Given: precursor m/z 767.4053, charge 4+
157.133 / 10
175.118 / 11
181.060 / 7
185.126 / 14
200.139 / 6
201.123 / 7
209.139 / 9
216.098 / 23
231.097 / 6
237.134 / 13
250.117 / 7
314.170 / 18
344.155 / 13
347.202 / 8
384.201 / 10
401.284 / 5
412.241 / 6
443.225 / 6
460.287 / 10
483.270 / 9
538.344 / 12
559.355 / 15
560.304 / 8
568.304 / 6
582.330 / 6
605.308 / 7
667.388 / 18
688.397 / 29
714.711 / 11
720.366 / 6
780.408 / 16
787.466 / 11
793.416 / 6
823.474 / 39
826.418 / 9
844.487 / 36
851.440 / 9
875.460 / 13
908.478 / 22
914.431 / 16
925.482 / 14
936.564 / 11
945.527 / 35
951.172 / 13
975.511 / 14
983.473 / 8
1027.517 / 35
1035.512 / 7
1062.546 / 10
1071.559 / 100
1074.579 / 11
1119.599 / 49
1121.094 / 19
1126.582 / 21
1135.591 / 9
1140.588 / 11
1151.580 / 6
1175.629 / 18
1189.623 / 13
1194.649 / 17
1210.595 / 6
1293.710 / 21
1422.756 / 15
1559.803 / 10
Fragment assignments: internal IA-CO 157.133 | y1 175.118 | internal IA 185.126 | internal VH-CO 209.139 | b2 216.098 | internal TE 231.097 | internal VH 237.134 | internal EIA 314.170 | b3 344.155 | internal FVH 384.201 | y3 401.284 | y7++ 412.241 | b4 443.225 | internal VFVH 483.270 | y4 538.344 | y5 667.388 | y19+++ 714.711 | y13++ 780.408 | y21+++ 793.416 | y7 823.474 | b7 826.418 | y15++ 851.440 | y23+++ 875.460 | y24+++ 908.478 | b8 925.482 | y8 936.564 | y25+++ 951.172 | y19-H2O++ 1062.546 | y19++ 1071.559 | y20++ 1121.094 | y21++ 1189.623 | y10 1194.649 | y11 1293.710 | y12 1422.756 | y13 1559.803
Rank 1: SQQVFVHVPTEIAAHEVEEIGVEHLLR, firm
Chemical formula: C137H216N38O42
Intensity explained: 57%
Backbone bonds with an ion: 17 of 26
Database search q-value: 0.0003
Measured neutral mass: 3065.592 Da

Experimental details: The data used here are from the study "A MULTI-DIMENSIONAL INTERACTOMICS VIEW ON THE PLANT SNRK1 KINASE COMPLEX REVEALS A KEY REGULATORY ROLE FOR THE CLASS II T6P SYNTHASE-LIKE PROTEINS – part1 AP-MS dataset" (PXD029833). Sample: Arabidopsis thaliana. GSrhino tag affinity purification on IgG magnetic beads from total protein extracts (some with DSP cross-linking or digitonin, or TAP), on-bead or in-solution Trypsin/Lys-C digestion, label-free LC-MS/MS on LTQ Orbitrap Velos or Q Exactive. Protein digestion was performed with trypsin.